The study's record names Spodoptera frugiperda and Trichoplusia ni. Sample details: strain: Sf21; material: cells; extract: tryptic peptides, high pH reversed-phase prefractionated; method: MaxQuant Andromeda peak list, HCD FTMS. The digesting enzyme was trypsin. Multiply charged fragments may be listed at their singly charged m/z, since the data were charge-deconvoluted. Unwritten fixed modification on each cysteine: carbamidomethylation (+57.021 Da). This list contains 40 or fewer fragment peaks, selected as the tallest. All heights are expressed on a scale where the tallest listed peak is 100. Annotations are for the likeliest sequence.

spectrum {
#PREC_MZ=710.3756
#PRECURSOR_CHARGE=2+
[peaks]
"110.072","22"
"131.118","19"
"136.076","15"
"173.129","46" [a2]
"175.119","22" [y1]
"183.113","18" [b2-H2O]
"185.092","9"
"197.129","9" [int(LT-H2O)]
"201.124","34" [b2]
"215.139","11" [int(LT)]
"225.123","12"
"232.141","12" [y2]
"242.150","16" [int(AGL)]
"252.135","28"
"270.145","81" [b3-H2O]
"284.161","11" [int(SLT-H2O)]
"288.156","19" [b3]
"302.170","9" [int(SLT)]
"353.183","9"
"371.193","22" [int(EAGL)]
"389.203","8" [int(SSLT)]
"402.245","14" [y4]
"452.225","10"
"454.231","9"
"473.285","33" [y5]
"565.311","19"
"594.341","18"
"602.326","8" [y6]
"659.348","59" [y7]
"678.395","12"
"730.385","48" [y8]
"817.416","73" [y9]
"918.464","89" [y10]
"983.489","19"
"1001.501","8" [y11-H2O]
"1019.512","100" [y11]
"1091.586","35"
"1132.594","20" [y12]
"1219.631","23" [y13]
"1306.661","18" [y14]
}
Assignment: ISSLTTSAGEAGLGR
How sure: 99%
PTMs: none
Molecular formula: C58H102N18O23
Error: +0.1 ppm
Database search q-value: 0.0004
From protein: Extended synaptotagmin-1 isoform X1 (LOC118262409, A0A9R0EFH1)
Organism: Spodoptera frugiperda
Order not fixed by the main ion series: G12-L13